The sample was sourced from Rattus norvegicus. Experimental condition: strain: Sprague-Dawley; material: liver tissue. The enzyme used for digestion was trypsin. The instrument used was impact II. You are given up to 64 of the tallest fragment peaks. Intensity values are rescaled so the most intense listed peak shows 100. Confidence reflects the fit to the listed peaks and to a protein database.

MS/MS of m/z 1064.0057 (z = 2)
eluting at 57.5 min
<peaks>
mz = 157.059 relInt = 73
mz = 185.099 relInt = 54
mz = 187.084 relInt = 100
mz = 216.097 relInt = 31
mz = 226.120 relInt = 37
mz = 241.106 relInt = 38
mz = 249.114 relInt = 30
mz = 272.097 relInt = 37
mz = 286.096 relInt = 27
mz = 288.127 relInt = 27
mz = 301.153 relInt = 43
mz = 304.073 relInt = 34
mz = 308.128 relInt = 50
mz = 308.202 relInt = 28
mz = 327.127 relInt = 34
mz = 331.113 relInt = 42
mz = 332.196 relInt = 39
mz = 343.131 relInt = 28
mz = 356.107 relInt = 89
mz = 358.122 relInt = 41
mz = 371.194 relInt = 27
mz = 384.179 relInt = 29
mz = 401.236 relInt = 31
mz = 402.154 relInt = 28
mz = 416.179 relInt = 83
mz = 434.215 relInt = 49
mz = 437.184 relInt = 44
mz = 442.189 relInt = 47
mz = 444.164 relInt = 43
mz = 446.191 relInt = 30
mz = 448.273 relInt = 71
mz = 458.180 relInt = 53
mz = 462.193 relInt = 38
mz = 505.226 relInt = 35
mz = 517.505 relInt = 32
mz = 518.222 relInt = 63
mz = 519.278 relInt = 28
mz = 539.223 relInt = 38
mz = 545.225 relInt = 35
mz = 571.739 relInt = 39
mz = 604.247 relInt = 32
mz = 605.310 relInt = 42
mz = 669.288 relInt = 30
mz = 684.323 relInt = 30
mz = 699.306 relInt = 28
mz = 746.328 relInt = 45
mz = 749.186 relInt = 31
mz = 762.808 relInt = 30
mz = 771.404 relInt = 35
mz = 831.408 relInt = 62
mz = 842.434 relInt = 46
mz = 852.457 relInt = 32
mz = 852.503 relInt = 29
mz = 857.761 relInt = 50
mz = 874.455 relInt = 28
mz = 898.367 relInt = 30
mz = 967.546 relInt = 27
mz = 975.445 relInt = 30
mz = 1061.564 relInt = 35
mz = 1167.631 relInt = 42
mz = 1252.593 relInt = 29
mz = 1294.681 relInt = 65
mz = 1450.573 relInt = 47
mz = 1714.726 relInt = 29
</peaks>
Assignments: 416.179 = b5; 448.273 = y4; 301.153 = b4; 604.247 = b7
Best candidate: AASADSTTEGAPTDGFTVLSTK
Reliability: 60%
Alternative assignments: none close
Measured neutral mass: 2125.997 Da